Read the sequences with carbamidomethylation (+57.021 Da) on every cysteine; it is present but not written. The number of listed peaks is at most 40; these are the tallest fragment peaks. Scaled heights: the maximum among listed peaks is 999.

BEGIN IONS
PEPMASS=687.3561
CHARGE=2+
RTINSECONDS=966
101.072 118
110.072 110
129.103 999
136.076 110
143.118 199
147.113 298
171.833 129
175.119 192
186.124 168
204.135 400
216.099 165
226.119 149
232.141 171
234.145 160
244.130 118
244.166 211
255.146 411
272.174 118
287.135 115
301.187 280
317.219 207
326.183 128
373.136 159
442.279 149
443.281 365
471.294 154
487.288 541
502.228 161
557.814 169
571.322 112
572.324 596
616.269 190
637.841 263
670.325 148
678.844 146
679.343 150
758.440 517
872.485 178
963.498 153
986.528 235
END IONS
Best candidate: SGDKNNPSGSLLGK
Match confidence: 0.99
Formula: C56H96N18O22
Mass error: +2.2 ppm
Cleavages seen: 7 of 13
Marked peaks: 129.103 = y1-H2O; 147.113 = y1; 186.124 = y2-H2O; 204.135 = y2; 317.219 = y3; 502.228 = b5; 557.814 = y11(2+); 616.269 = b6; 678.844 = p-NH3(2+); 679.343 = p-NH3(2+) 13C; 758.440 = y8; 872.485 = y9; 986.528 = y10

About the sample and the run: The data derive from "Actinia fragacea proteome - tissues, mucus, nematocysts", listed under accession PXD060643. Sample from Actinia fragacea. Experimental condition: extract: SDT buffer protein extract, trypsin digest. Enzyme: trypsin. For these measurements the instrument was Q Exactive HF and fragmentation was done by HCD.